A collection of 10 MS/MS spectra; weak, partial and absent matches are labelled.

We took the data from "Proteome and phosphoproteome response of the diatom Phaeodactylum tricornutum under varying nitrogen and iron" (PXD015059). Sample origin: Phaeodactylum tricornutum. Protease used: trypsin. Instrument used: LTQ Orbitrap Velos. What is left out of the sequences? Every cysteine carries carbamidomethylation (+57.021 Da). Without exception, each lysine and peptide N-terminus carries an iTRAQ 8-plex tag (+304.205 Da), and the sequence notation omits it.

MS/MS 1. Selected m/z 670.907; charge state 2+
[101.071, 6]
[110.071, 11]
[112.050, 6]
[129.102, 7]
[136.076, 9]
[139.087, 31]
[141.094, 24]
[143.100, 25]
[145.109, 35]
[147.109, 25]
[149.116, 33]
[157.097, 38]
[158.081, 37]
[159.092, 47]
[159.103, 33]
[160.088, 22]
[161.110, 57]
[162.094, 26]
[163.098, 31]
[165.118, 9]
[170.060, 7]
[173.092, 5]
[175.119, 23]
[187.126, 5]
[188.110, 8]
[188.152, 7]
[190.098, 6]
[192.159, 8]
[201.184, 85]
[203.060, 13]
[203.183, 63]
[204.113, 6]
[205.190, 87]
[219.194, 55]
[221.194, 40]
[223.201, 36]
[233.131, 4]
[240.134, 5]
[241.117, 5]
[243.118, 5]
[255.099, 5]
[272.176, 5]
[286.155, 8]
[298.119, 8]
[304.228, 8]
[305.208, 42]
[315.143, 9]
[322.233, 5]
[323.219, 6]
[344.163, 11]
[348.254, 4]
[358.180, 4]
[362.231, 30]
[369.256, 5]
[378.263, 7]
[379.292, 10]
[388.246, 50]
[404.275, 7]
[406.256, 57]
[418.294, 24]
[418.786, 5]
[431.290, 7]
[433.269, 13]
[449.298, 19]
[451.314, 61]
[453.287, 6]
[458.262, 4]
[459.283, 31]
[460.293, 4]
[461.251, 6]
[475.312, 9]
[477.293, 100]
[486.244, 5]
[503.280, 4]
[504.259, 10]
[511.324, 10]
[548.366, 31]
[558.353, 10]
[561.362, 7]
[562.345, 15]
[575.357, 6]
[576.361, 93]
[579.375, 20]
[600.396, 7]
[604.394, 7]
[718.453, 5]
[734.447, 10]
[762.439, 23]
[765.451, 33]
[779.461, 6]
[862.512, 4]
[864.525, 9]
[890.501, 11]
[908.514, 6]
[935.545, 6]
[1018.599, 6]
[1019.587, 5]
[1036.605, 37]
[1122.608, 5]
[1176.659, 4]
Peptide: none found

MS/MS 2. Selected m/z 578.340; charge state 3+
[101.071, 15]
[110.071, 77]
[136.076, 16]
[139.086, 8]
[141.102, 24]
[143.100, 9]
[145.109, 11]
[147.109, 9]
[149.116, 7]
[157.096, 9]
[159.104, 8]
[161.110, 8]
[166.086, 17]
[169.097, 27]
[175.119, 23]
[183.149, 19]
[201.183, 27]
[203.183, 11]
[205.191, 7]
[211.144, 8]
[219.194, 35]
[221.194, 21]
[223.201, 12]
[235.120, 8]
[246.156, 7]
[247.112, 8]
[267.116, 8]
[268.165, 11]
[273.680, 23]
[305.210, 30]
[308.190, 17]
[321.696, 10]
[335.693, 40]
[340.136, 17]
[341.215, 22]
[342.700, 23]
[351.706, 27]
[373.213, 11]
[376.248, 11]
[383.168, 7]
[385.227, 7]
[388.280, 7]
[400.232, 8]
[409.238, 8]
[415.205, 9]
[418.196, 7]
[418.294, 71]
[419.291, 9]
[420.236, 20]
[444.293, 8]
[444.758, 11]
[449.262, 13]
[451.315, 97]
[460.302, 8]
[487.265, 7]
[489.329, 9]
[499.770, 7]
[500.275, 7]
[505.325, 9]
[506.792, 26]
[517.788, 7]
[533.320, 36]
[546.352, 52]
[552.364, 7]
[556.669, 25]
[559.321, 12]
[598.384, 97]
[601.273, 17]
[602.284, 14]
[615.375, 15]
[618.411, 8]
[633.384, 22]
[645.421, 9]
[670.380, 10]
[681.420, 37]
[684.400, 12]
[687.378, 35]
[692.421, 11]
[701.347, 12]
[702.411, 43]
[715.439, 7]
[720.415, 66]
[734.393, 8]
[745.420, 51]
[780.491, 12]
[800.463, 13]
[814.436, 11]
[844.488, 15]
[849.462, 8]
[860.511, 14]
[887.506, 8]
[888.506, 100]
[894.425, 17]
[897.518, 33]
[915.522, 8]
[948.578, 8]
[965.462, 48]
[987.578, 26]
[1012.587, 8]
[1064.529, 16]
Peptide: IQSSPAVM[Oxidation]FK isolated at M+1
ID confidence: 99%
Interpreted peaks:
* 888.506 = b6
* 598.384 = y2
* 451.315 = y1
* 418.294 = b1
* 720.415 = b4
* 546.352 = b2
* 745.420 = y3
* 702.411 = b4-H2O
* 681.420 = y3-CH4SO
* 305.210 = cleaved tag
* 506.792 = y6 2+
* 987.578 = b7
* 556.669 = prec-CH4SO 3+
* 633.384 = b3
* 341.215 = y3-CH4SO 2+
* 101.071 = imm Q
* 844.488 = y4
* 615.375 = b3-H2O
* 860.511 = a6
* 780.491 = y4-CH4SO
* 373.213 = y3 2+
* 692.421 = a4
* 268.165 = int PAV
* 915.522 = y5
* 948.578 = y6-CH4SO
* 1012.587 = y6

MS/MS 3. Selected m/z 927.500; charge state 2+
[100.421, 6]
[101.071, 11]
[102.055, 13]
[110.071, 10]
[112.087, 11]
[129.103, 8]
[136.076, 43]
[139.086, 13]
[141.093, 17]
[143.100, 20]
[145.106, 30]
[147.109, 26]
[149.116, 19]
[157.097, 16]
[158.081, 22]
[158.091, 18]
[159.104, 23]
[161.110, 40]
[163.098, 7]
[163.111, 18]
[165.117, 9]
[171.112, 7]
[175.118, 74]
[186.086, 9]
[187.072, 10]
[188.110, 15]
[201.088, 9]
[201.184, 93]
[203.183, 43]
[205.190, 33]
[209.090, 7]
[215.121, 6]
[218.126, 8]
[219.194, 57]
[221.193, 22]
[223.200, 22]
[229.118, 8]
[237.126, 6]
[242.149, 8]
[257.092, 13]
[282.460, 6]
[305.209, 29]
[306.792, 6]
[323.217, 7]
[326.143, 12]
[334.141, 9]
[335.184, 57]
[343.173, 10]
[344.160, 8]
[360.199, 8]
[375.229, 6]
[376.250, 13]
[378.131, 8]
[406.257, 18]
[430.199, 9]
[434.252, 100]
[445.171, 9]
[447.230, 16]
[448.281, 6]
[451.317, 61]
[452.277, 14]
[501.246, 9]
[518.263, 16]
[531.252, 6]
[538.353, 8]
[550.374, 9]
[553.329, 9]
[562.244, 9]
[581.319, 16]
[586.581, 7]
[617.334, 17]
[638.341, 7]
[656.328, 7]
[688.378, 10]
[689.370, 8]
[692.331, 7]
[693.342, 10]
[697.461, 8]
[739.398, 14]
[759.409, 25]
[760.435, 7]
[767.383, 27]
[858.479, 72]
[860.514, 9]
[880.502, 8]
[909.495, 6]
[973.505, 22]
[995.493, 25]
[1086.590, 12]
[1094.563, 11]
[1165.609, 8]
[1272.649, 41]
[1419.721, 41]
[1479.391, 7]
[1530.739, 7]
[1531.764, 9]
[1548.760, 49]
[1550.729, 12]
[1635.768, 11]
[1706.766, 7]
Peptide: EFGEIDVAAVASGQR isolated at M+1
ID confidence: 99%
Interpreted peaks:
* 434.252 = b1
* 175.118 = y1
* 858.479 = y9
* 1419.721 = y14
* 1272.649 = y13
* 305.209 = cleaved tag
* 767.383 = b4
* 759.409 = y8
* 995.493 = b6
* 973.505 = y10
* 158.091 = y1-NH3
* 406.257 = a1
* 617.334 = y6
* 518.263 = y5
* 581.319 = b2
* 447.230 = y4
* 102.055 = imm E
* 1086.590 = y11
* 1094.563 = b7
* 112.087 = imm R-NH3
* 101.071 = imm Q
* 343.173 = y3-NH3
* 688.378 = y7
* 430.199 = y4-NH3
* 501.246 = y5-NH3
* 334.141 = int FGE
* 553.329 = a2
* 1165.609 = b8
* 242.149 = int VAA
* 360.199 = y3
* 638.341 = b3

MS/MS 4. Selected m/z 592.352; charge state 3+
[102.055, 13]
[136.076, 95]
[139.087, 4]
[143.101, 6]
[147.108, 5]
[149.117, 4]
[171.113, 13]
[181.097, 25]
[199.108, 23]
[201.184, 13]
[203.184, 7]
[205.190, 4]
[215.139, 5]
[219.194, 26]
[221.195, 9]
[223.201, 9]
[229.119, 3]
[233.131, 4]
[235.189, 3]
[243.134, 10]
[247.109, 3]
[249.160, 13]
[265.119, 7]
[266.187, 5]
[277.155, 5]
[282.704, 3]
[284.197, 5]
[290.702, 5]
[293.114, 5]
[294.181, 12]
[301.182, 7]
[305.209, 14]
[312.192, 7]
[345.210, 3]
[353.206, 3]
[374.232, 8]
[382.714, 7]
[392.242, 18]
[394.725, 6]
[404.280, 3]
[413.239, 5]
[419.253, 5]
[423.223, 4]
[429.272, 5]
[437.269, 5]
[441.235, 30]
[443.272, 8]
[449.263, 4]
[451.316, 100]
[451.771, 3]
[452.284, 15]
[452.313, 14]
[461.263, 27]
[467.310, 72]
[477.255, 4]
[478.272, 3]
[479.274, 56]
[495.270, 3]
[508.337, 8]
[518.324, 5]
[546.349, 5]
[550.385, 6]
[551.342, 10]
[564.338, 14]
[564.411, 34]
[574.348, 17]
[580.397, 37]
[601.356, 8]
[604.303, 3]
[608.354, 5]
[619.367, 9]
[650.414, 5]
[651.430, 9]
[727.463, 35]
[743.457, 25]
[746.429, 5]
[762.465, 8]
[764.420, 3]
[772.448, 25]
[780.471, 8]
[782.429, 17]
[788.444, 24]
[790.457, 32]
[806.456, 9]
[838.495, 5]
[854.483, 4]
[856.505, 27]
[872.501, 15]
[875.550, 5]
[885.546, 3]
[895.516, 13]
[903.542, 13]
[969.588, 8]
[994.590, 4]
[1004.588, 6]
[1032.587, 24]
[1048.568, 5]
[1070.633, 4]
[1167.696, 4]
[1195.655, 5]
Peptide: NVTYLVETVK isolated at M+1
ID confidence: 99%
Interpreted peaks:
* 451.316 = y1
* 136.076 = imm Y
* 782.429 = b4
* 305.209 = cleaved tag
* 102.055 = imm E
* 895.516 = b5
* 619.367 = b3
* 651.430 = y3
* 762.465 = y4-H2O
* 601.356 = b3-H2O
* 780.471 = y4
* 550.385 = y2
* 518.324 = b2
* 419.253 = b1
* 994.590 = b6
* 764.420 = b4-H2O

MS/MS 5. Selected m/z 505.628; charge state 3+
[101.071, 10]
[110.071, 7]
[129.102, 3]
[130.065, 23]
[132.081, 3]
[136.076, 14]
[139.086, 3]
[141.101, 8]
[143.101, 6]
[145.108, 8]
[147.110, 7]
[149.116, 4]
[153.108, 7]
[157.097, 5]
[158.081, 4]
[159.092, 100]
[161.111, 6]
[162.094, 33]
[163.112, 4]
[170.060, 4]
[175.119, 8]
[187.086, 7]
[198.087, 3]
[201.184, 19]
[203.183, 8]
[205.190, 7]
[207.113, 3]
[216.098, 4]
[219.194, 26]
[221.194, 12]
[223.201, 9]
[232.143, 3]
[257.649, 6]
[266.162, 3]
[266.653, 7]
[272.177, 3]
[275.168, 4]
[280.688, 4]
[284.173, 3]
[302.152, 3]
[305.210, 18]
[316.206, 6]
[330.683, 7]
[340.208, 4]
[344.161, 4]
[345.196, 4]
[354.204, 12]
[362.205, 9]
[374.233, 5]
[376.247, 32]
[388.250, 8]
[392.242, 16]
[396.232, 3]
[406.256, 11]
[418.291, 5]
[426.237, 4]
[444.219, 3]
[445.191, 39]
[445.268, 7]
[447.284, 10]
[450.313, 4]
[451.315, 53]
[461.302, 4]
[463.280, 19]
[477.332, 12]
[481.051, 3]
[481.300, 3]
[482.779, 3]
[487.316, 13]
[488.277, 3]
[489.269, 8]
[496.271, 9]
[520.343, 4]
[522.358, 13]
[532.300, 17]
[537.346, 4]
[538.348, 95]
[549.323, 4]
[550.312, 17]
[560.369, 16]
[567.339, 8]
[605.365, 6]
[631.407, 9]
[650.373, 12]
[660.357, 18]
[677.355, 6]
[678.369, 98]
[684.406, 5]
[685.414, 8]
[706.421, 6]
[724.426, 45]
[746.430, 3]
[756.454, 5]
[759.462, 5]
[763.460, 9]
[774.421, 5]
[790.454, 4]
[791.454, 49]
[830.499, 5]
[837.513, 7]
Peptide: ASSQLWSK
ID confidence: 99%
Interpreted peaks:
* 159.092 = imm W
* 678.369 = b4
* 538.348 = y2
* 451.315 = y1
* 791.454 = b5
* 724.426 = y3
* 376.247 = b1
* 463.280 = b2
* 305.210 = cleaved tag
* 660.357 = b4-H2O
* 532.300 = b3-H2O
* 550.312 = b3
* 650.373 = a4
* 354.204 = y3-NH3 2+
* 101.071 = imm Q
* 763.460 = a5
* 837.513 = y4
* 445.268 = b2-H2O
* 706.421 = y3-H2O
* 774.421 = b5-NH3
* 216.098 = int SQ
* 520.343 = y2-H2O
* 198.087 = int SQ-H2O

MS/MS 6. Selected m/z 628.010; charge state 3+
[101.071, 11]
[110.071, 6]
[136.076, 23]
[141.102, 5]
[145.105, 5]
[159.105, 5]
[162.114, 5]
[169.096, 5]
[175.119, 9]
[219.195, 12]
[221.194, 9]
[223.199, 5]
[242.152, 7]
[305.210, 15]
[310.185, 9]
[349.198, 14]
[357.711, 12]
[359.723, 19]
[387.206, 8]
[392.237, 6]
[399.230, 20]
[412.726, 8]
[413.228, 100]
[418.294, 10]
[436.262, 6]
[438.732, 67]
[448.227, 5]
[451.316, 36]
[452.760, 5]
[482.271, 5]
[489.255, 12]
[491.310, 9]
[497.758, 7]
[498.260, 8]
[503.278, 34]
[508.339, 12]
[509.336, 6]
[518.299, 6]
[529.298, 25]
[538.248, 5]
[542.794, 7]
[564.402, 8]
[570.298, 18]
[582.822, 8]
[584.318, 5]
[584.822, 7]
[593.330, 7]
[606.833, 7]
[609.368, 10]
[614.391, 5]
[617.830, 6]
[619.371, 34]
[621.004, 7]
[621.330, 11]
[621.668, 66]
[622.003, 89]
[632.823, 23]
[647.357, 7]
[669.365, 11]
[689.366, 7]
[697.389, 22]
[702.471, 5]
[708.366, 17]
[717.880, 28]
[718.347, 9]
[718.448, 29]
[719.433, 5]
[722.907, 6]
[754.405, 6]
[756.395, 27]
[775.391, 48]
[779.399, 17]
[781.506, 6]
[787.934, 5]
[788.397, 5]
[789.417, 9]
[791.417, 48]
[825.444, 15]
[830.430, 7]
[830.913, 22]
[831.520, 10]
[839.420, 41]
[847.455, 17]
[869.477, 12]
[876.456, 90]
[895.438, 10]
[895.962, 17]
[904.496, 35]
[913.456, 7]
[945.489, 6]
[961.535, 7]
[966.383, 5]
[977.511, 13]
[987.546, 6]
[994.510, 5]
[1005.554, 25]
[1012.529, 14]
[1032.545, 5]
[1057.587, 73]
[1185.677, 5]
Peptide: IGGDSGLTPAGLEYAR isolated at M+1
ID confidence: 99%
Interpreted peaks:
* 876.456 = y8
* 622.003 = prec-NH3 3+
* 438.732 = y8 2+
* 621.668 = prec-H2O 3+
* 791.417 = b6
* 904.496 = b7
* 619.371 = a4
* 1005.554 = b8
* 136.076 = imm Y
* 708.366 = y6
* 779.399 = y7
* 305.210 = cleaved tag
* 977.511 = y9
* 489.255 = y9 2+
* 418.294 = b1
* 175.119 = y1
* 647.357 = b4
* 987.546 = b8-H2O
* 617.830 = y12 2+

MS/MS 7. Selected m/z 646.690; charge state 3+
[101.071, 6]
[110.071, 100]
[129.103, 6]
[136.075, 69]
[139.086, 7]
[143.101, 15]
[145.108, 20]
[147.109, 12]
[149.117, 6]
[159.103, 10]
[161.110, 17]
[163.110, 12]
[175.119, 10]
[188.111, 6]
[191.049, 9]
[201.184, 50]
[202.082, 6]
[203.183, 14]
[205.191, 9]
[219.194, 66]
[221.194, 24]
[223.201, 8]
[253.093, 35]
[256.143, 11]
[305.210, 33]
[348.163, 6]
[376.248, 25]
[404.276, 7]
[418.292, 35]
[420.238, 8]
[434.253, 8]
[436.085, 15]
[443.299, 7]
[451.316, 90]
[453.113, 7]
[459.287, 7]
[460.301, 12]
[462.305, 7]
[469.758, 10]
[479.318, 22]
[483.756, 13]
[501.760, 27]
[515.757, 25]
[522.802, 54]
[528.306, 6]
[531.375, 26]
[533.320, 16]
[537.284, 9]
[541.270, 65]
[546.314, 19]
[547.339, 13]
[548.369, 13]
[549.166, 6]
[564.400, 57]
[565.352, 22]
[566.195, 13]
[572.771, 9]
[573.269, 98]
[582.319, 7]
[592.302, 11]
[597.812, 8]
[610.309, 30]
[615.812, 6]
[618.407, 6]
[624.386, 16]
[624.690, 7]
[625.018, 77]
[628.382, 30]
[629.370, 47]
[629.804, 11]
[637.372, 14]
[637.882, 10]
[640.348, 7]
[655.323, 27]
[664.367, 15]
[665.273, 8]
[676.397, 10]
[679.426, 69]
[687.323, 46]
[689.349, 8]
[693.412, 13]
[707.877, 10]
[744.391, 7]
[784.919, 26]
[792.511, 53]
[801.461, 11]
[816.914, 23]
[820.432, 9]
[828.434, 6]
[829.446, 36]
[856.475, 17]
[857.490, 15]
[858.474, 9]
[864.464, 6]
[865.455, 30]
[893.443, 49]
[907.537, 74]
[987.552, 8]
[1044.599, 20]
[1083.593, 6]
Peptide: AM[Oxidation]SPWHDIDLK isolated at M+1
ID confidence: 99%
Interpreted peaks:
* 110.071 = imm H
* 573.269 = b7 2+
* 451.316 = y1
* 625.018 = prec-CH4SO 3+
* 907.537 = y5
* 679.426 = y3
* 564.400 = y2
* 522.802 = y6 2+
* 792.511 = y4
* 893.443 = b5
* 687.323 = b9 2+
* 829.446 = b5-CH4SO
* 305.210 = cleaved tag
* 610.309 = b3
* 865.455 = a5
* 515.757 = b6 2+
* 376.248 = b1
* 1044.599 = y6
* 546.314 = b3-CH4SO
* 664.367 = y8 2+
* 629.804 = b8 2+
* 592.302 = b3-H2O
* 707.877 = y9 2+
* 582.319 = a3
* 640.348 = prec-H2O 3+
* 459.287 = b2-CH4SO

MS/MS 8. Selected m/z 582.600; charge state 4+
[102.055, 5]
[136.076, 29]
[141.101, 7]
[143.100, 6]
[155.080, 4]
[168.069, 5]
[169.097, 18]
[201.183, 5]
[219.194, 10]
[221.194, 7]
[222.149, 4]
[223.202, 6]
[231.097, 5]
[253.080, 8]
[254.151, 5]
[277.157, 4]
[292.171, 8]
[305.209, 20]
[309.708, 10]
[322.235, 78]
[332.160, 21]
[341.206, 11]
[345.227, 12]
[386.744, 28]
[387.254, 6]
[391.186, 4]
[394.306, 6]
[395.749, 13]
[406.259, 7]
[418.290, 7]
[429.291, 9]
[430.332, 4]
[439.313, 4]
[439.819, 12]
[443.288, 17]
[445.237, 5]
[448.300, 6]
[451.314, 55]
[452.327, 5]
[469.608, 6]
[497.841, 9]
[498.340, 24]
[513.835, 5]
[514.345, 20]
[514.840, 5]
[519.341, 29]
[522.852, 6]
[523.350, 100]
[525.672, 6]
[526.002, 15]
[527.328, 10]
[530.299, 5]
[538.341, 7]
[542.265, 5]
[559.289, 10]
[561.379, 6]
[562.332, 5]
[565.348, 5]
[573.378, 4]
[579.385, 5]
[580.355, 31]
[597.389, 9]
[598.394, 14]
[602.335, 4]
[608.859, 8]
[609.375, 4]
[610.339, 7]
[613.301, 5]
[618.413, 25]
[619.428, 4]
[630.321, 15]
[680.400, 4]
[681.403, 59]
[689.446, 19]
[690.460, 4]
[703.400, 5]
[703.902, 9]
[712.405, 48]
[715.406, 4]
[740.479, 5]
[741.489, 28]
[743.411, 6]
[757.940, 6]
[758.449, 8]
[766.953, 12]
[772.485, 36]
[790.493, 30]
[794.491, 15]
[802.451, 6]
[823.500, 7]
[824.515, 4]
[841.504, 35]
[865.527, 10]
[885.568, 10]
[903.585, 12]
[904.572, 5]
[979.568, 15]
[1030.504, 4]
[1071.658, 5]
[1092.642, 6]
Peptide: TLVATLPAYLNALTEK isolated at M+1
ID confidence: 99%
Interpreted peaks:
* 681.403 = y3
* 451.314 = y1
* 712.405 = y10 2+
* 772.485 = b5-H2O
* 580.355 = y2
* 790.493 = b5
* 519.341 = b2
* 136.076 = imm Y
* 618.413 = b3
* 332.160 = int PAY
* 305.209 = cleaved tag
* 689.446 = b4
* 979.568 = y6
* 630.321 = int PAYLNA
* 794.491 = y4
* 903.585 = b6
* 341.206 = y3 2+
* 865.527 = y5
* 885.568 = b6-H2O
* 703.902 = y10-NH3 2+
* 406.259 = b1
* 1092.642 = y7
* 703.400 = y10-H2O 2+
* 1071.658 = b8
* 102.055 = imm E

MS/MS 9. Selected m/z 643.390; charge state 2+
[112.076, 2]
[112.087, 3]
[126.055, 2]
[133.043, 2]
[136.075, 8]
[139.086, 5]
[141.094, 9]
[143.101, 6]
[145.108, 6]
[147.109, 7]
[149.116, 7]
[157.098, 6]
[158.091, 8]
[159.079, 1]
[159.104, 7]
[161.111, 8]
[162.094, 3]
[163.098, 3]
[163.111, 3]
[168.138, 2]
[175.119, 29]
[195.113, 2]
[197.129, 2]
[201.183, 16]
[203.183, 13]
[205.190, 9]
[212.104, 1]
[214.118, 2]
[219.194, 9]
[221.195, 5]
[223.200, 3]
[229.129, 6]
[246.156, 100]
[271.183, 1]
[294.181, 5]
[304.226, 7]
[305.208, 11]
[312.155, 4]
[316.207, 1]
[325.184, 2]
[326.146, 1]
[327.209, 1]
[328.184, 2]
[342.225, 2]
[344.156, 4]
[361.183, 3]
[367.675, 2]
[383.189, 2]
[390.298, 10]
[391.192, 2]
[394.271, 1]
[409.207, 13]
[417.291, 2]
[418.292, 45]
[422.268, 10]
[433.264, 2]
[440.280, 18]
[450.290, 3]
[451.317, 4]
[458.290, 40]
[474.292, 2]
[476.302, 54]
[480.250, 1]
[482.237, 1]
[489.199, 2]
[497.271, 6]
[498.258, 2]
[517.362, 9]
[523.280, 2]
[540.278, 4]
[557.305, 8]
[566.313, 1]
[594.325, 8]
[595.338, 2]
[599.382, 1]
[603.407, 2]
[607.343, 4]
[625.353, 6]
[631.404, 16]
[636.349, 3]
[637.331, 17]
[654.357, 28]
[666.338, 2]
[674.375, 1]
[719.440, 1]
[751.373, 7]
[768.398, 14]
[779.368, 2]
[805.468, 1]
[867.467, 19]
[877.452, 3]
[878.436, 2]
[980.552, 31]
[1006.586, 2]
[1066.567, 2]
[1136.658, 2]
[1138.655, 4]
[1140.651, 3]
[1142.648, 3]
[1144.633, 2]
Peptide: LVNPPVDAR isolated at M+1
ID confidence: 99%
Interpreted peaks:
* 246.156 = y2
* 418.292 = b1
* 175.119 = y1
* 654.357 = y6
* 867.467 = y8
* 637.331 = y6-NH3
* 631.404 = b3
* 768.398 = y7
* 409.207 = int PPVD
* 390.298 = a1
* 517.362 = b2
* 557.305 = y5
* 158.091 = y1-NH3
* 751.373 = y7-NH3
* 229.129 = y2-NH3
* 294.181 = int PPV
* 312.155 = int PVD
* 540.278 = y5-NH3
* 344.156 = y3-NH3
* 112.087 = imm R-NH3
* 361.183 = y3
* 636.349 = y6-H2O
* 214.118 = int VN
* 383.189 = int PVDA
* 603.407 = a3
* 195.113 = int PP
* 197.129 = int PV
* 212.104 = int NP

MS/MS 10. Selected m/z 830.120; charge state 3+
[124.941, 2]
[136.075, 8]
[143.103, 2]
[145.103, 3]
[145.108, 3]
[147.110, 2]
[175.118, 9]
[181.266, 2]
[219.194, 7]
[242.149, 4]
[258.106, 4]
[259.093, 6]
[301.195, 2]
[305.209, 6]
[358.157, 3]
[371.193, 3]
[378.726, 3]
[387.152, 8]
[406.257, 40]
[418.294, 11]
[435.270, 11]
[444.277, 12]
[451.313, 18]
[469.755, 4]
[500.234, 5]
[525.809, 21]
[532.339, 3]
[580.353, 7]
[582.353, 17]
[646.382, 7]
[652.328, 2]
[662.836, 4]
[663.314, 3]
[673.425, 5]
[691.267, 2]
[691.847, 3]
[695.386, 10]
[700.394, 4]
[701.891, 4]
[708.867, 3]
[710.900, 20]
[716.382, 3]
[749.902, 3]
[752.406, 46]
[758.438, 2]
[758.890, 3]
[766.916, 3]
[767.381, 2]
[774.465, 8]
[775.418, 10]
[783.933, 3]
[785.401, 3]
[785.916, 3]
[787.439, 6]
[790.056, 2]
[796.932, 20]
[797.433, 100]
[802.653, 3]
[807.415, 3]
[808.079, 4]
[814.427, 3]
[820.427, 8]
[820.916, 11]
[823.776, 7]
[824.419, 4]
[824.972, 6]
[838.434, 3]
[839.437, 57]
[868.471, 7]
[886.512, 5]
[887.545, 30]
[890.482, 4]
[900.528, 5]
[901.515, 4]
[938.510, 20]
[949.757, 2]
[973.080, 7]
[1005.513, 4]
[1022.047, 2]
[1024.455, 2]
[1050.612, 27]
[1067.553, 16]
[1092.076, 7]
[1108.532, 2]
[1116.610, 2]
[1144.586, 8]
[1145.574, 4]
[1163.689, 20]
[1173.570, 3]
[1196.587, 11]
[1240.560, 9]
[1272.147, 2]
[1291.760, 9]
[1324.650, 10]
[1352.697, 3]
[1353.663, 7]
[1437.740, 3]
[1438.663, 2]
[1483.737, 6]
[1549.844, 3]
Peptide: TPGLTIYLQEEVSGDEK isolated at M+1
ID confidence: 99%
Interpreted peaks:
* 839.437 = y5
* 752.406 = y4
* 406.257 = b1
* 887.545 = b6
* 1050.612 = b7
* 1163.689 = b8
* 938.510 = y6
* 451.313 = y1
* 1067.553 = y7
* 1196.587 = y8
* 1324.650 = y9
* 695.386 = y3
* 1291.760 = b9
* 136.075 = imm Y
* 774.465 = b5
* 387.152 = int QEE
* 580.353 = y2
* 823.776 = prec-H2O 3+
* 259.093 = int EE
* 673.425 = b4
* 500.234 = int LQEE
* 469.755 = y6 2+
* 662.836 = y9 2+
* 258.106 = int QE
* 242.149 = int LQ
* 1437.740 = y10
* 1549.844 = b11
* 532.339 = a3
* 358.157 = int EEV
* 371.193 = int LQE